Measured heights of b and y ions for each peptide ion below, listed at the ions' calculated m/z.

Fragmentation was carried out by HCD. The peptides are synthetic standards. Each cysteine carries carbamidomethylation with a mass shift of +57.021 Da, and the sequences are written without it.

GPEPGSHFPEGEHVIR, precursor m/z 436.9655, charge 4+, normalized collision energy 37
155.081 | 100 = b2 / 175.119 | 51 = y1 / 262.669 | 55 = y4++ / 284.124 | 23 = b3 / 288.203 | 53 = y2 / 312.835 | 2 = y8+++ / 327.190 | 2 = y5++ / 355.701 | 17 = y6++ / 381.177 | 2 = b4 / 387.271 | 77 = y3 /
405.182 | 2 = b8++ / 407.544 | 7 = y10+++ / 420.222 | 8 = y7++ / 436.555 | 2 = y11+++ / 455.562 | 6 = y12+++ / 468.749 | 71 = y8++ / 487.913 | 10 = y13+++ / 524.248 | 6 = b15+++ / 524.330 | 61 = y4 / 542.283 | 13 = y9++ /
610.812 | 1 = y10++ / 653.373 | 11 = y5 / 662.289 | 2 = b7 / 682.839 | 1 = y12++ / 710.394 | 72 = y6 / 809.358 | 2 = b8 / 839.437 | 52 = y7 / 936.490 | 70 = y8 / 1083.558 | 11 = y9

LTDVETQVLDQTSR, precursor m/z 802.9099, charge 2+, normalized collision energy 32
175.119 | 8 = y1 / 215.139 | 21 = b2 / 262.151 | 10 = y2 / 330.166 | 51 = b3 / 363.199 | 11 = y3 / 429.234 | 10 = b4 / 491.257 | 45 = y4 / 558.277 | 8 = b5 / 606.284 | 45 = y5 / 659.325 | 6 = b6 /
719.368 | 72 = y6 / 787.383 | 5 = b7 / 818.437 | 60 = y7 / 886.452 | 3 = b8 / 946.495 | 46 = y8 / 1047.543 | 100 = y9 / 1176.585 | 93 = y10 / 1275.654 | 21 = y11 / 1390.681 | 33 = y12 / 1491.729 | 6 = y13

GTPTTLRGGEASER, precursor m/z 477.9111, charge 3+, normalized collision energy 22
159.076 | 15 = b2 / 538.278 | 12 = y10++ / 588.802 | 12 = y11++ / 637.328 | 100 = y12++

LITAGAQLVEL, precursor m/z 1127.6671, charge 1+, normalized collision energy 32
227.175 | 23 = b2 / 261.145 | 5 = y2 / 328.223 | 22 = b3 / 399.260 | 16 = b4 / 456.282 | 25 = b5 / 527.319 | 45 = b6 / 655.377 | 100 = b7 / 768.461 | 56 = b8 / 867.530 | 7 = b9

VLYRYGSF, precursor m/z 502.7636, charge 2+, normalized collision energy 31
166.086 | 12 = y1 / 213.160 | 8 = b2 / 253.118 | 5 = y2 / 532.324 | 3 = b4 / 629.304 | 7 = y5 / 752.409 | 4 = b6 / 792.367 | 100 = y6 / 839.441 | 6 = b7 / 905.452 | 36 = y7

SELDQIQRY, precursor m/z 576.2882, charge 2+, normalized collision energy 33
182.081 | 54 = y1 / 217.082 | 100 = b2 / 330.166 | 7 = b3 / 338.182 | 23 = y2 / 445.193 | 7 = b4 / 466.241 | 41 = y3 / 485.751 | 5 = b8++ / 579.325 | 33 = y4 / 707.383 | 47 = y5 / 822.410 | 87 = y6 /
935.495 | 66 = y7

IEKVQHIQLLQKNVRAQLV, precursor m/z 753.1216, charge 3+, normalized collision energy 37
118.086 | 22 = y1 / 231.170 | 11 = y2 / 243.134 | 38 = b2 / 371.229 | 11 = b3 / 470.297 | 32 = b4 / 488.782 | 43 = b8++ / 545.324 | 22 = b9++ / 586.367 | 24 = y5 / 598.356 | 16 = b5 / 685.436 | 35 = y6 /
735.415 | 43 = b6 / 799.478 | 100 = y7 / 830.504 | 41 = y14++ / 848.499 | 22 = b7 / 894.534 | 19 = y15++ / 927.573 | 95 = y8 / 944.068 | 14 = y16++ / 976.557 | 14 = b8 / 1008.115 | 14 = y17++ / 1055.632 | 92 = y9 /
1168.716 | 57 = y10 / 1281.800 | 30 = y11 / 1409.859 | 51 = y12 / 1522.943 | 14 = y13

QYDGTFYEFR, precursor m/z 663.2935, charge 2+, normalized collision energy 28
175.119 | 17 = y1 / 292.129 | 16 = b2 / 322.187 | 63 = y2 / 381.184 | 4 = y5++ / 407.156 | 5 = b3 / 431.708 | 2 = y6++ / 451.230 | 50 = y3 / 464.178 | 1 = b4 / 614.293 | 100 = y4 / 761.362 | 100 = y5 /
862.409 | 23 = y6 / 919.431 | 55 = y7 / 1034.458 | 95 = y8 / 1197.521 | 13 = y9

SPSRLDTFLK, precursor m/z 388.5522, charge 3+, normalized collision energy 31
147.113 | 68 = y1 / 185.092 | 11 = b2 / 204.136 | 4 = y3++ / 260.197 | 26 = y2 / 407.265 | 6 = y3 / 428.225 | 2 = b4 / 446.766 | 4 = y7++ / 490.282 | 100 = y8++ / 508.313 | 17 = y4 / 538.809 | 43 = y9++ /
623.340 | 2 = y5 / 656.336 | 5 = b6 / 736.424 | 2 = y6 / 757.384 | 8 = b7 / 904.452 | 5 = b8

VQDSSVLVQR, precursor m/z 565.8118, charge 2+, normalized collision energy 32
175.119 | 32 = y1 / 228.134 | 24 = b2 / 303.178 | 11 = y2 / 343.161 | 10 = b3 / 402.246 | 19 = y3 / 515.330 | 30 = y4 / 614.398 | 19 = y5 / 701.430 | 22 = y6 / 788.462 | 40 = y7 / 903.489 | 100 = y8 /
1031.548 | 10 = y9

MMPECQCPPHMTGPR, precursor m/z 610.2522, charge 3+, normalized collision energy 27
263.088 | 12 = b2 / 329.193 | 5 = y3 / 430.241 | 5 = y4 / 446.727 | 14 = y8++ / 526.742 | 7 = y9++ / 561.281 | 7 = y5 / 670.786 | 30 = y11++ / 735.308 | 16 = y12++ / 783.834 | 100 = y13++ / 795.393 | 7 = y7 /
849.354 | 5 = y14++ / 892.446 | 23 = y8 / 1052.476 | 5 = y9

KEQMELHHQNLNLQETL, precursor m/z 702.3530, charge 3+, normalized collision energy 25
132.102 | 18 = y1 / 233.150 | 64 = y2 / 362.192 | 10 = y3 / 490.251 | 4 = y4 / 517.244 | 2 = b4 / 581.277 | 4 = b9++ / 603.335 | 1 = y5 / 638.299 | 10 = b10++ / 646.286 | 2 = b5 / 694.841 | 14 = b11++ /
751.862 | 60 = b12++ / 759.371 | 2 = b6 / 794.908 | 9 = y13++ / 808.404 | 78 = b13++ / 872.433 | 89 = b14++ / 896.429 | 4 = b7 / 936.955 | 100 = b15++ / 987.479 | 15 = b16++ / 988.978 | 1 = y16++ / 1033.488 | 1 = b8 /
1161.547 | 2 = b9

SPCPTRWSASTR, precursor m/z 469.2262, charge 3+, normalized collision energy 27
175.119 | 2 = y1 / 185.092 | 7 = b2 / 345.123 | 5 = b3 / 363.199 | 2 = y3 / 432.228 | 1 = y7++ / 434.236 | 4 = y4 / 482.752 | 3 = y8++ / 521.268 | 3 = y5 / 531.278 | 100 = y9++ / 611.293 | 69 = y10++ /
659.820 | 8 = y11++ / 707.347 | 1 = y6